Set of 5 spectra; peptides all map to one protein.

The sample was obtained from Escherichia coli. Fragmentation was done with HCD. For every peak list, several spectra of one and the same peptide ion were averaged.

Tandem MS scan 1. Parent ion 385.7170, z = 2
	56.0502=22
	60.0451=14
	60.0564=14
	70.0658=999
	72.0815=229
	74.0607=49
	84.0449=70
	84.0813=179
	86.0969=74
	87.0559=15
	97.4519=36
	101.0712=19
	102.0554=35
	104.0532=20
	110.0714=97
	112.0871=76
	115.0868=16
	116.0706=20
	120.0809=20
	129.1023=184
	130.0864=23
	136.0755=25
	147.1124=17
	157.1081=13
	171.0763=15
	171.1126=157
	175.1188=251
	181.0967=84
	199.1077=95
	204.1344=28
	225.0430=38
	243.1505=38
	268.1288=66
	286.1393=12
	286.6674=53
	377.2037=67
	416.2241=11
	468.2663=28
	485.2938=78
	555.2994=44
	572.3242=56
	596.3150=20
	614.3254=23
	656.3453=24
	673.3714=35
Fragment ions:
m/z 175.1188: y1
m/z 485.2938: y4
m/z 243.1505: y4^2
m/z 572.3242: y5
m/z 286.6674: y5^2
m/z 673.3714: y6
m/z 199.1077: b2
m/z 286.1393: b3
m/z 596.3150: b6
m/z 157.1081: y1-H2O
m/z 468.2663: y4-NH3
m/z 555.2994: y5-NH3
m/z 656.3453: y6-NH3
m/z 181.0967: b2-H2O
m/z 268.1288: b3-H2O
m/z 171.1126: a2
m/z 377.2037: prec-NH3^2
m/z 60.0451: immonium S
m/z 70.0658: immonium P
m/z 74.0607: immonium T
m/z 112.0871: immonium R-NH3
Candidate: PTSPGRR
Estimated confidence: secure
Runners-up: n/a

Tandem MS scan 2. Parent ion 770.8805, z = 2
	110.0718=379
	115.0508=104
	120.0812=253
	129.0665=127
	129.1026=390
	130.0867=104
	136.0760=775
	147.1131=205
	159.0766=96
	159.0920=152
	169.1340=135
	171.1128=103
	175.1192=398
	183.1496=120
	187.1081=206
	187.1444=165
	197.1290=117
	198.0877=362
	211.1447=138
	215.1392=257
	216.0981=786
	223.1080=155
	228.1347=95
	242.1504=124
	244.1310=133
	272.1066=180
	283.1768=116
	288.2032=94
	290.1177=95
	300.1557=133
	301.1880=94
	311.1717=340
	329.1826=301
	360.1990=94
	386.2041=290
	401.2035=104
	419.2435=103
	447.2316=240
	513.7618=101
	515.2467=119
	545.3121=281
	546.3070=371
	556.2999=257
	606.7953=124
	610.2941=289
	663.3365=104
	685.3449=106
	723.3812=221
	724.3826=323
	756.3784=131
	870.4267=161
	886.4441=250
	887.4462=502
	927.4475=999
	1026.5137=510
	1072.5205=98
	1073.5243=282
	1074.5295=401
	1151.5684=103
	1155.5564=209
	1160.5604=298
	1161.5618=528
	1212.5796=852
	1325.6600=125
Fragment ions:
m/z 175.1192: y1
m/z 288.2032: y2
m/z 419.2435: y3
m/z 556.2999: y4
m/z 685.3449: y5
m/z 756.3784: y6
m/z 870.4267: y7
m/z 927.4475: y8
m/z 1026.5137: y9
m/z 513.7618: y9^2
m/z 1155.5564: y10
m/z 1212.5796: y11
m/z 606.7953: y11^2
m/z 1325.6600: y12
m/z 663.3365: y12^2
m/z 216.0981: b2
m/z 329.1826: b3
m/z 386.2041: b4
m/z 515.2467: b5
m/z 198.0877: b2-H2O
m/z 311.1717: b3-H2O
m/z 301.1880: a3
m/z 171.1128: int. LG
m/z 300.1557: int. LGE
m/z 110.0718: immonium H
Candidate: AT(carb)LGEVGNAEHMLR
Estimated confidence: secure
Runners-up: n/a

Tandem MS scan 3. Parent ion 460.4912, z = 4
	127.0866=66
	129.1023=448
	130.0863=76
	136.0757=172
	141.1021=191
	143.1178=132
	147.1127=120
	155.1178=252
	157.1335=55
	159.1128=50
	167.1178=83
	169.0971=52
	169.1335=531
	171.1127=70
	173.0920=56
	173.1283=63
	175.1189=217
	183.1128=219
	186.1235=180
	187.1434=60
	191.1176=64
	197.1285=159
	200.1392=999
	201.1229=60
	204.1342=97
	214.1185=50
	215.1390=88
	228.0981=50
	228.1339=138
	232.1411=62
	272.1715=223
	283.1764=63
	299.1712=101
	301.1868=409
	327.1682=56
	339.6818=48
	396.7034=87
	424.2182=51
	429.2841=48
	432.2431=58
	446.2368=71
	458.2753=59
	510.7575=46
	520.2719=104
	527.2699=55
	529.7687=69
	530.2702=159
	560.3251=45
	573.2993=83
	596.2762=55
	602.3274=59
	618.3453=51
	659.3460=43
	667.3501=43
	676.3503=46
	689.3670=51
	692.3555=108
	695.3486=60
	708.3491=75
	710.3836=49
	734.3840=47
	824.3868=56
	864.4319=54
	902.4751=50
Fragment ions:
m/z 147.1127: y1
m/z 204.1342: y2
m/z 301.1868: y3
m/z 429.2841: y4
m/z 560.3251: y5
m/z 689.3670: y6
m/z 902.4751: y8
m/z 520.2719: y9^2
m/z 708.3491: y13^2
m/z 228.1339: b2
m/z 129.1023: y1-H2O
m/z 130.0863: y1-NH3
m/z 186.1235: y2-H2O
m/z 283.1764: y3-H2O
m/z 200.1392: a2
Candidate: NIPVGSTV(diox)HNVEMKPGK
Estimated confidence: secure
Runners-up: n/a

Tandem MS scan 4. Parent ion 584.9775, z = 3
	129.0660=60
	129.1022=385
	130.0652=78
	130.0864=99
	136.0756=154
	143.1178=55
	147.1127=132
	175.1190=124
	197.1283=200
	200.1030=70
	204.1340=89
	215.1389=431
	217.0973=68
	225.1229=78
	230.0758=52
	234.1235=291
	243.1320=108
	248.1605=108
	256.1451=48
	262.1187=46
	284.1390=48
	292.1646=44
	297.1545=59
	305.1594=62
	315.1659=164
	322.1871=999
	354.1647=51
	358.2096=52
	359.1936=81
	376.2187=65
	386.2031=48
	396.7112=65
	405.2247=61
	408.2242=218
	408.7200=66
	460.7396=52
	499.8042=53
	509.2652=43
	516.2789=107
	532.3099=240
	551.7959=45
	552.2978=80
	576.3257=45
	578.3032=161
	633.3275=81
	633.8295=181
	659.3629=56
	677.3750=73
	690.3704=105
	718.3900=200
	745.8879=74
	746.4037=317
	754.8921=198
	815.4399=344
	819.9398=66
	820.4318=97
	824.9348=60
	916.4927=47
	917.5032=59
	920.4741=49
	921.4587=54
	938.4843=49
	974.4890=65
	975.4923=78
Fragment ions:
m/z 147.1127: y1
m/z 248.1605: y2
m/z 376.2187: y3
m/z 532.3099: y5
m/z 718.3900: y6
m/z 815.4399: y7
m/z 408.2242: y7^2
m/z 746.4037: y13^2
m/z 819.9398: y14^2
m/z 262.1187: b2
m/z 938.4843: b8
m/z 129.1022: y1-H2O
m/z 130.0864: y1-NH3
m/z 358.2096: y3-H2O
m/z 359.1936: y3-NH3
m/z 284.1390: b5-NH3^2
m/z 920.4741: b8-H2O
m/z 921.4587: b8-NH3
m/z 460.7396: b8-H2O^2
m/z 509.2652: b9-H2O^2
m/z 234.1235: a2
m/z 386.2031: int. GVQT
m/z 408.7200: y7^2 iso1
m/z 820.4318: y14^2 iso1
Candidate: NFGKHPVT(cam)PWGVQTK
Estimated confidence: secure
Runners-up: n/a

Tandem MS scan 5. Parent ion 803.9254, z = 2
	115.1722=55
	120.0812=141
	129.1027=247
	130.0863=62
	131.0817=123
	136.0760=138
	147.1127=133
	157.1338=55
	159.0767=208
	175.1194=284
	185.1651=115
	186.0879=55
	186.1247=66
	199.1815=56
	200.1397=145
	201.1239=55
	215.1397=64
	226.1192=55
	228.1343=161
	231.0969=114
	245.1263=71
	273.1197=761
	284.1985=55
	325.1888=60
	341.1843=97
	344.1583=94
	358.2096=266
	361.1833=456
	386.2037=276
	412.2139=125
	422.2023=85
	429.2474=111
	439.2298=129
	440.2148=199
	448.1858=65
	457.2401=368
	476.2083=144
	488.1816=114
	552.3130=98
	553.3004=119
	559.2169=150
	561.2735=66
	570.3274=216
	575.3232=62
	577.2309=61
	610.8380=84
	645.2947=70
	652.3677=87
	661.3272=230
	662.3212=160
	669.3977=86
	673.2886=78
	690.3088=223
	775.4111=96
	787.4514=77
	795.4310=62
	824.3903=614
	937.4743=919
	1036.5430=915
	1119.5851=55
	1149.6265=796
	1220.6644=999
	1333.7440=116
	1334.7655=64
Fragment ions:
m/z 175.1194: y1
m/z 361.1833: y3
m/z 476.2083: y4
m/z 662.3212: y5
m/z 159.0767: b2
m/z 273.1197: b3
m/z 386.2037: b4
m/z 457.2401: b5
m/z 570.3274: b6
m/z 669.3977: b7
m/z 344.1583: y3-NH3
m/z 645.2947: y5-NH3
m/z 439.2298: b5-H2O
m/z 440.2148: b5-NH3
m/z 552.3130: b6-H2O
m/z 553.3004: b6-NH3
m/z 131.0817: a2
m/z 245.1263: a3
m/z 358.2096: a4
m/z 429.2474: a5
m/z 284.1985: int. ALV
m/z 136.0760: immonium Y
Candidate: SANIALVLYK(cm)DGER
Estimated confidence: secure
Runners-up: n/a

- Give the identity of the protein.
  Large ribosomal subunit protein uL2 (rplB, P60422).

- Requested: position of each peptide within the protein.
  PTSPGRR (8-14), SANIALVLYKDGER (88-101), NIPVGSTVHNVEMKPGK (134-150), ATLGEVGNAEHMLR (190-203), NFGKHPVTPWGVQTK (239-253).

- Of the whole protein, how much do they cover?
  The covered part amounts to 67 of 273 residues (25%).